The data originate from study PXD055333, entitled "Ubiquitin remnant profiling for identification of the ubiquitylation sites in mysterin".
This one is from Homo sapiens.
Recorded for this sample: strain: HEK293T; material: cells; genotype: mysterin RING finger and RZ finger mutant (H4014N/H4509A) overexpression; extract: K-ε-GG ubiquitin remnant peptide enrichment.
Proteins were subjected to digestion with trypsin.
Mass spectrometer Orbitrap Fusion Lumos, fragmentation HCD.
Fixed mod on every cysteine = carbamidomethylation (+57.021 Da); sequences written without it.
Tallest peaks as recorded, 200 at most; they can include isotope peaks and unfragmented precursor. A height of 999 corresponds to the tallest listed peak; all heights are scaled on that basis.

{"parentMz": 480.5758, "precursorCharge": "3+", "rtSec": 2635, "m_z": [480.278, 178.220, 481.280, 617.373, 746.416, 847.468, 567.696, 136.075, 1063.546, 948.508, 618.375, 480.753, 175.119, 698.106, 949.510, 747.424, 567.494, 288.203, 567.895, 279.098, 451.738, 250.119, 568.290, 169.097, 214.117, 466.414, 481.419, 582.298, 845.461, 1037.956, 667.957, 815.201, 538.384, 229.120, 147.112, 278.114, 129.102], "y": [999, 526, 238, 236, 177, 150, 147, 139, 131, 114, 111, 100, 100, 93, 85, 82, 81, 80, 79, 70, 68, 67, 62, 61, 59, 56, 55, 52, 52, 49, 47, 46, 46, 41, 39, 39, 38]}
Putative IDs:
1) VNYDTTESK[GG]LR - very strong
Mods: a diglycine remnant of ubiquitin on K9
Chemical formula: C60H98N18O23
Calculated monoisotopic mass: 1438.7052 Da
Matched intensity: 35%
Backbone bonds with an ion: 8 of 10
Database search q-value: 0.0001
Protein match: U1 small nuclear ribonucleoprotein 70 kDa (SNRNP70, P08621)
Measured neutral mass: 1438.706 Da
What each peak is:
  175.12 y1 +R
  288.20 y2 +L
  617.37 y4 +SK[GG]
  746.42 y5 +E
  847.47 y6 +T
  948.51 y7 +T
  1063.55 y8 +D
  214.12 b2 +VN
  250.12 internal NY-CO
  278.11 internal NY
  279.10 internal YD
  136.08 imm Y
  618.38 y4 M+1
  747.42 y5 M+1
  949.51 y7 M+1